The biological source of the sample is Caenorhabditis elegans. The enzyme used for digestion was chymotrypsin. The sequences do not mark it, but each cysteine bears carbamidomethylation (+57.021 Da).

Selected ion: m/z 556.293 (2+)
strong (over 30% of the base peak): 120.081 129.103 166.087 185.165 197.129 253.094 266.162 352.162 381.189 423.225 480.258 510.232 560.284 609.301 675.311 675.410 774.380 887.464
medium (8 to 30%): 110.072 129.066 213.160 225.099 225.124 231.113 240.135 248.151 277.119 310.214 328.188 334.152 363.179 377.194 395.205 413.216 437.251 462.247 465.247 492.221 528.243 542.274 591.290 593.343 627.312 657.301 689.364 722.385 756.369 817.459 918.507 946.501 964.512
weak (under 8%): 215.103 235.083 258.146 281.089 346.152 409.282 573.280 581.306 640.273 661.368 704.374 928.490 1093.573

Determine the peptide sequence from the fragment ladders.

The precursor appears at m/z 556.293 with charge 2+; its neutral mass is 1110.571 Da.

Reading the y ions from the C-terminus, with water plus a proton (19.018) as the start:
y1 166.087: +147.069 = F
y3 423.225: +257.138 = a gap consistent with E + K, or R + T
y4 560.284: +137.059 = H
y5 675.311: +115.027 = D
y6 774.380: +99.069 = V
y7 887.464: +113.084 = L/I
Gap between the last y ion and the whole peptide (MH+): 224.11 = an unassigned stretch

b ions, from the N-terminus, starting at a proton (1.007):
b 225.124: +224.117 = an unassigned stretch
b 689.364: +464.240 = an unassigned stretch
b 817.459: +128.095 = K
b 946.501: +129.042 = E
What is left from the last b ion to MH+ less water: 147.07 = F

So far the sequence reads {224.117}LVDHKEF, with masses in place of the unread parts. Read L as L or I.

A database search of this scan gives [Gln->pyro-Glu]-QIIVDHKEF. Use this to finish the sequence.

224.117 = [Gln->pyro-Glu]-QI (calculated 224.116)
Its calculated mass is 1110.571 Da, and the precursor gives 1110.571.

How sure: confident
What each peak is: y1 166.087; y3 423.225; y4 560.284; y5 675.311; y6 774.380; y7 887.464; b2 225.124; b6 689.364; b7 817.459; b8 946.501; y2-H2O 277.119; y4-H2O 542.274; y5-H2O 657.301; y6-H2O 756.369; b8-H2O 928.490; a2 197.129; a3 310.214; a6 661.368; a8 918.507; int(IV-CO) 185.165; int(IV) 213.160; int(VD) 215.103; int(DH-CO) 225.099; int(KE-H2O) 240.135; int(DH) 253.094; int(KE) 258.146; int(HK) 266.162; int(IVD) 328.188; int(VDH) 352.162; int(HKE-H2O) 377.194; int(DHK) 381.189; int(HKE) 395.205; int(IVDH) 465.247; int(VDHK) 480.258; int(DHKE) 510.232; H immonium 110.072; F immonium 120.081